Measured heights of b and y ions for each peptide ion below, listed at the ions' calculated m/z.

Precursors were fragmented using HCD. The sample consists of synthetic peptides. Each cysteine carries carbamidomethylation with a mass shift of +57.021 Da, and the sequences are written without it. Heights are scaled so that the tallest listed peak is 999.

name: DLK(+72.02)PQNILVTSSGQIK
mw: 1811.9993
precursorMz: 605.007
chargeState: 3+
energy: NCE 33
mz_values: [147.113, 229.118, 260.197, 327.676, 384.698, 429.234, 441.240, 445.277, 526.287, 532.309, 619.341, 654.346, 720.389, 768.389, 819.457, 881.473, 932.541, 994.557, 1159.668]
intensity_values: [166, 197, 96, 38, 143, 612, 52, 205, 47, 245, 450, 148, 999, 347, 911, 401, 584, 59, 72]
label: ["y1", "b2", "y2", "b5(2+)", "b6(2+)", "b3", "b7(2+)", "y4", "b4", "y5", "y6", "b5", "y7", "b6", "y8", "b7", "y9", "b8", "y11"]

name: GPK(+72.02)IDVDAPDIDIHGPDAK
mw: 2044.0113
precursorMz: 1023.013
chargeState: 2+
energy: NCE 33
mz_values: [147.113, 155.081, 218.150, 355.198, 430.230, 468.282, 487.251, 583.309, 624.310, 682.377, 737.394, 852.421, 965.494, 965.505, 1177.585, 1248.622, 1363.649, 1462.717, 1577.744]
intensity_values: [124, 54, 45, 999, 64, 102, 242, 51, 304, 40, 193, 73, 70, 70, 216, 130, 87, 90, 82]
label: ["y1", "b2", "y2", "b3", "y4", "b4", "y5", "b5", "y6", "b6", "y7", "y8", "b9", "y9", "y11", "y12", "y13", "y14", "y15"]

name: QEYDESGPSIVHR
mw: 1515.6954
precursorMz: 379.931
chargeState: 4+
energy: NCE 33
mz_values: [156.593, 175.119, 206.127, 258.108, 306.185, 312.178, 383.222, 411.246, 421.172, 524.330, 536.199, 611.362, 665.241, 708.415]
intensity_values: [37, 939, 147, 361, 46, 810, 55, 999, 118, 411, 317, 570, 45, 68]
label: ["y2(2+)", "y1", "y3(2+)", "b2", "y5(2+)", "y2", "y7(2+)", "y3", "b3", "y4", "b4", "y5", "b5", "y6"]

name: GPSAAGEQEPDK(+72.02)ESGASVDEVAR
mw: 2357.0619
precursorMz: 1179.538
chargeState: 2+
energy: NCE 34
mz_values: [175.119, 246.156, 345.224, 474.267, 589.294, 775.394, 827.353, 990.485, 1119.528, 1319.644, 1531.724, 1660.766]
intensity_values: [209, 176, 116, 279, 202, 180, 131, 343, 233, 258, 999, 168]
label: ["y1", "y2", "y3", "y4", "y5", "y7", "b9", "y10", "y11", "y12", "y14", "y15"]

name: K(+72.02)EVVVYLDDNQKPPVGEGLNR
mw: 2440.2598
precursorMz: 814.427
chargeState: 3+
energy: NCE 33
mz_values: [175.119, 289.162, 330.166, 402.246, 421.230, 429.234, 459.267, 469.756, 528.303, 533.804, 588.310, 627.371, 645.331, 654.855, 712.368, 744.400, 769.882, 790.435, 826.424, 841.453, 907.955, 938.505, 957.489, 1007.024, 1056.558, 1066.600, 1121.079, 1194.659, 1308.702, 1423.729, 1538.756, 1651.840, 1814.903]
intensity_values: [62, 8, 319, 17, 22, 329, 60, 92, 93, 11, 13, 25, 91, 15, 35, 16, 47, 21, 58, 103, 116, 999, 139, 122, 99, 78, 23, 25, 29, 27, 35, 19, 10]
label: ["y1", "y2", "b2", "y3", "y8(2+)", "b3", "y4", "y9(2+)", "b4", "y10(2+)", "y5", "b5", "y6", "y12(2+)", "y13(2+)", "y7", "y14(2+)", "b6", "y15(2+)", "y8", "y16(2+)", "y9", "y17(2+)", "y18(2+)", "y19(2+)", "y10", "y20(2+)", "y11", "y12", "y13", "y14", "y15", "y16"]

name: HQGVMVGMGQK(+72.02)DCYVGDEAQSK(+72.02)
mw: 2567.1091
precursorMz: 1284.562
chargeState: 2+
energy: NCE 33
mz_values: [110.071, 266.125, 422.215, 634.304, 749.331, 806.353, 905.421, 1068.484, 1916.800]
intensity_values: [203, 346, 130, 512, 121, 999, 368, 202, 148]
label: ["Imm-H", "b2", "b4", "y5", "y6", "y7", "y8", "y9", "y16"]

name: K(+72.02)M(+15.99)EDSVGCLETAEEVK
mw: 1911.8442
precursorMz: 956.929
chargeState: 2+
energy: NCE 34
mz_values: [147.113, 246.181, 348.159, 375.224, 477.201, 504.266, 575.304, 592.228, 676.351, 679.260, 778.329, 805.394, 835.350, 918.478, 1135.530, 1321.630]
intensity_values: [296, 428, 999, 193, 436, 423, 416, 470, 648, 179, 113, 399, 69, 282, 208, 478]
label: ["y1", "y2", "b2", "y3", "b3", "y4", "y5", "b4", "y6", "b5", "b6", "y7", "b7", "y8", "y10", "y12"]

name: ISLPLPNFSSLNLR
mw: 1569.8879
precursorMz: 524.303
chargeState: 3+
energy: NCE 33
mz_values: [175.119, 201.123, 258.169, 288.203, 301.685, 314.207, 345.201, 402.246, 411.260, 418.735, 475.756, 515.330, 524.283, 524.344, 580.825, 602.362, 621.397, 629.351, 685.893, 689.394, 735.440, 836.462, 950.505, 1047.558, 1160.642, 1257.695]
intensity_values: [130, 43, 3, 57, 2, 12, 2, 155, 54, 4, 4, 180, 150, 29, 2, 615, 2, 2, 3, 915, 11, 999, 930, 70, 5, 4]
label: ["y1", "b2", "y4(2+)", "y2", "y5(2+)", "b3", "y6(2+)", "y3", "b4", "y7(2+)", "y8(2+)", "y4", "y9(2+)", "b5", "y10(2+)", "y5", "b6", "y11(2+)", "y12(2+)", "y6", "b7", "y7", "y8", "y9", "y10", "y11"]

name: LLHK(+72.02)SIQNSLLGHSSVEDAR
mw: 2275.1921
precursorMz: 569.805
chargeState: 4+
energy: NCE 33
mz_values: [175.119, 227.175, 246.156, 326.195, 361.183, 364.234, 382.737, 446.766, 450.712, 479.223, 490.226, 535.765, 547.304, 564.350, 589.294, 592.307, 635.823, 651.382, 676.326, 692.844, 756.874, 763.358, 764.466, 813.416, 892.525, 900.417, 957.438, 1025.519, 1070.522, 1183.607]
intensity_values: [188, 67, 999, 67, 74, 152, 39, 52, 238, 227, 95, 341, 55, 177, 68, 126, 181, 399, 242, 233, 58, 601, 142, 62, 115, 163, 483, 59, 140, 22]
label: ["y1", "b2", "y2", "b5(2+)", "y3", "b3", "b6(2+)", "b7(2+)", "y8(2+)", "y9(2+)", "y4", "y10(2+)", "b9(2+)", "b4", "y5", "y11(2+)", "y12(2+)", "b5", "y6", "y13(2+)", "y14(2+)", "y7", "b6", "y15(2+)", "b7", "y8", "y9", "y18(2+)", "y10", "y11"]

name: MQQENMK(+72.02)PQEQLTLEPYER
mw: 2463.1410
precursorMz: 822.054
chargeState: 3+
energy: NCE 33
mz_values: [175.119, 467.225, 564.278, 693.320, 751.878, 806.404, 907.452, 1020.536, 1148.595, 1277.637, 1405.696, 1502.749]
intensity_values: [439, 51, 999, 463, 95, 551, 813, 402, 206, 140, 35, 461]
label: ["y1", "y3", "y4", "y5", "y12(2+)", "y6", "y7", "y8", "y9", "y10", "y11", "y12"]

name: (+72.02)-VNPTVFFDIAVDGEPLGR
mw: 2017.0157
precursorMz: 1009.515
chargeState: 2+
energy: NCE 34
mz_values: [172.097, 175.119, 232.140, 286.140, 345.224, 383.193, 442.277, 484.240, 571.320, 583.309, 628.341, 730.377, 743.368, 842.437, 913.474, 1026.558, 1141.585, 1288.653, 1435.722, 1534.790, 1635.838, 1732.891]
intensity_values: [201, 121, 103, 532, 11, 75, 814, 110, 38, 75, 999, 37, 290, 244, 405, 368, 313, 353, 763, 98, 27, 59]
label: ["b1", "y1", "y2", "b2", "y3", "b3", "y4", "b4", "y5", "b5", "y6", "b6", "y7", "y8", "y9", "y10", "y11", "y12", "y13", "y14", "y15", "y16"]

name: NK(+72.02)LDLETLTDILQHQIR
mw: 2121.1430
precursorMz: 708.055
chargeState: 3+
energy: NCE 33
mz_values: [175.119, 272.142, 288.203, 315.166, 393.206, 397.735, 416.262, 428.250, 454.277, 511.791, 543.277, 553.320, 562.315, 618.857, 656.361, 669.380, 681.379, 733.902, 785.404, 790.444, 794.463, 847.957, 886.452, 904.499, 907.547, 1022.574, 1123.622, 1236.706, 1337.754, 1466.796]
intensity_values: [201, 25, 108, 999, 22, 38, 217, 191, 61, 16, 74, 452, 152, 57, 27, 208, 456, 135, 19, 110, 537, 228, 40, 208, 282, 468, 881, 299, 305, 78]
label: ["y1", "b4(2+)", "y2", "b2", "b6(2+)", "y6(2+)", "y3", "b3", "y7(2+)", "y8(2+)", "b4", "y4", "y9(2+)", "y10(2+)", "b5", "y11(2+)", "y5", "y12(2+)", "b6", "y13(2+)", "y6", "y14(2+)", "b7", "y15(2+)", "y7", "y8", "y9", "y10", "y11", "y12"]

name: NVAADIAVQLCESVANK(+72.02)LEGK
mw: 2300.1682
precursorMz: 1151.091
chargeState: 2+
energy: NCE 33
mz_values: [147.113, 204.134, 214.119, 285.156, 333.177, 356.193, 446.261, 471.220, 584.304, 646.377, 655.341, 754.409, 760.420, 831.457, 930.525, 1017.557, 1146.600]
intensity_values: [206, 256, 999, 721, 169, 173, 247, 375, 264, 305, 197, 63, 312, 406, 118, 178, 74]
label: ["y1", "y2", "b2", "b3", "y3", "b4", "y4", "b5", "b6", "y5", "b7", "b8", "y6", "y7", "y8", "y9", "y10"]

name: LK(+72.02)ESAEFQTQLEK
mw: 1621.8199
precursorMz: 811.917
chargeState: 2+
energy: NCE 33
mz_values: [147.113, 276.155, 314.207, 389.239, 443.250, 517.298, 530.282, 601.319, 618.346, 730.362, 746.404, 877.430, 893.473, 1005.489, 1022.515, 1093.552, 1180.584, 1309.627, 1509.743]
intensity_values: [169, 141, 909, 160, 308, 151, 39, 24, 352, 118, 136, 33, 390, 39, 319, 264, 812, 999, 29]
label: ["y1", "y2", "b2", "y3", "b3", "y4", "b4", "b5", "y5", "b6", "y6", "b7", "y7", "b8", "y8", "y9", "y10", "y11", "y12"]